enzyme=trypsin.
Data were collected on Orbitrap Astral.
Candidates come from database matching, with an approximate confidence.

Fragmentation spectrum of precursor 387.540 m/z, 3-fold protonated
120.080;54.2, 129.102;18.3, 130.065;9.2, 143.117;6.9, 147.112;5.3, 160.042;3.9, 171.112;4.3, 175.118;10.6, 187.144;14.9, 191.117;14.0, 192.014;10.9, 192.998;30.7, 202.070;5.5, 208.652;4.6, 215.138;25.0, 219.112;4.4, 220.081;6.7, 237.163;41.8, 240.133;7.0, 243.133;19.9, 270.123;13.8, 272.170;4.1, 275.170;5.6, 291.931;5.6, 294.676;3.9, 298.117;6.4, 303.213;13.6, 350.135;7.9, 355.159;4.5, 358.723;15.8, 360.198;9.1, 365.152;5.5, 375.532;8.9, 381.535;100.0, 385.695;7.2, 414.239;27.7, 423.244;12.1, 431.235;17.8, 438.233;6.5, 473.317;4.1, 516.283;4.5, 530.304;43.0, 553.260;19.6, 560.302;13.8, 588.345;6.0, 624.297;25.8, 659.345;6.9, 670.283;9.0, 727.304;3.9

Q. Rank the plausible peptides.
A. EWEKDGIKR
Assignment confidence: high, 99%
Competing matches: n/a

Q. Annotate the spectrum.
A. {"y1": 175.118, "y3^2+": 208.652, "y4^2+": 237.163, "y5^2+": 294.676, "b2-H2O": 298.117, "y2": 303.213, "y6^2+": 358.723, "prec-H2O^3+": 381.535, "y7-H2O^2+": 414.239, "y7^2+": 423.244, "y4": 473.317, "y8^2+": 516.283, "y5": 588.345, "b5-H2O": 670.283, "b6-H2O": 727.304}